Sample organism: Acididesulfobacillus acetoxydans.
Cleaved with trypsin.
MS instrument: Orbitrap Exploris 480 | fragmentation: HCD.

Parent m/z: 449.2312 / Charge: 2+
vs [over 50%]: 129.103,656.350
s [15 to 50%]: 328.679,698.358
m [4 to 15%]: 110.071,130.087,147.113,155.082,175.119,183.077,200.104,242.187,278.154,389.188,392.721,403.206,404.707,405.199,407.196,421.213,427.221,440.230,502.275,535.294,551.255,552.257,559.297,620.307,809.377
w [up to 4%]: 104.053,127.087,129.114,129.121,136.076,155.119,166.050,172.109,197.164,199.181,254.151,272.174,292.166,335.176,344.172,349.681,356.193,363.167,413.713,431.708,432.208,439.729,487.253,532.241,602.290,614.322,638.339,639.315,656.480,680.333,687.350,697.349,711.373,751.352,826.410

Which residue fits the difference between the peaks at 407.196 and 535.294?
Peak-to-peak difference 128.098; matches lysine (K), residue mass 128.095.

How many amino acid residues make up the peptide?
Number of residues: 7.

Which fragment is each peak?
ion	m/z
Imm-M	104.053
y(1)-H2O	129.103
y(1)-NH3	130.087
Imm-Y	136.076
y(1)	147.113
a(2)	172.109
b(2)-NH3	183.077
b(2)	200.104
y(2)	278.154
a(3)	335.176
y(5)^2	349.681
b(3)	363.167
y(3)-H2O	389.188
y(6)-H2O^2	404.707
y(6)-NH3^2	405.199
y(3)	407.196
y(6)^2	413.713
internal YKE	421.213
p-H2O^2	440.230
y(4)	535.294
b(5)-H2O	602.290
b(5)	620.307
y(5)	698.358
b(6)	751.352
y(6)-NH3	809.377
y(6)	826.410

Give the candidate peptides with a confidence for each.
AQYKEMK, high

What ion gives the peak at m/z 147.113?
Assignment for m/z 147.113: y(1), i.e. the last residue (K), charge 1+.

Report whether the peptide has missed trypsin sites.
Yes, 1; the enzyme did not cut after K4.

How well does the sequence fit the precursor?
The calculated m/z comes out at 449.2286, for an error of +5.9 ppm.